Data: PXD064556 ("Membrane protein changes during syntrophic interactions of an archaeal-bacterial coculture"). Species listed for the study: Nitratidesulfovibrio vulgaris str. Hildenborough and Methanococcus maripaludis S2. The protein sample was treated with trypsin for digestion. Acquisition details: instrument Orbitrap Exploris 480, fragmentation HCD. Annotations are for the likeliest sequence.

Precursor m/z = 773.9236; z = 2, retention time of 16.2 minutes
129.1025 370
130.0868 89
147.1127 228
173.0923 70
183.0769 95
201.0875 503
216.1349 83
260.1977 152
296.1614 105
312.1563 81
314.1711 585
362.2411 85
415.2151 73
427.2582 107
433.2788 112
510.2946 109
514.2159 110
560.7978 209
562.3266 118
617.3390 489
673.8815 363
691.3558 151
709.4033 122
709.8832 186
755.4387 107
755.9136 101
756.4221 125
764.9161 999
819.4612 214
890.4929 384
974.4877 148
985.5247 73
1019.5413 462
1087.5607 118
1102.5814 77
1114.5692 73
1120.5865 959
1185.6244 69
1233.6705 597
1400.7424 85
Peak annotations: y1 +K at 147.1127, y3 +SK at 362.2411, y4 +A at 433.2788, y5 +E at 562.3266, y6 +E at 691.3558, y7 +K at 819.4612, y8 +A at 890.4929, y9 +E at 1019.5413, y10 +T at 1120.5865, y10^2+ at 560.7978, y11 +L at 1233.6705, y11^2+ at 617.3390, y12^2+ +I at 673.8815, y13^2+ +A at 709.4033, b2 +EA at 201.0875, b3 +I at 314.1711, b4 +L at 427.2582, b9 at 985.5247, b10 +E at 1114.5692, b13 +ASK at 1400.7424, y1-H2O at 129.1025, y1-NH3 at 130.0868, y10-H2O at 1102.5814, b2-H2O at 183.0769, b3-H2O at 296.1614, b5-H2O at 510.2946, a2 at 173.0923, precursor-H2O^2+ at 764.9161, internal-SK at 216.1349
Best match: EAILTEAKEEASKK
Conf.: confident
Lower-ranked matches: none
Calculated monoisotopic mass: 1545.8250 Da
Mass error: +4.9 ppm
Backbone bonds with an ion: 12 of 13
Protein match: A-type ATP synthase subunit E (atpE, Q6LYF0)
Position in protein: 30-43
Species: Methanococcus maripaludis
Precursor neutral mass: 1545.833 Da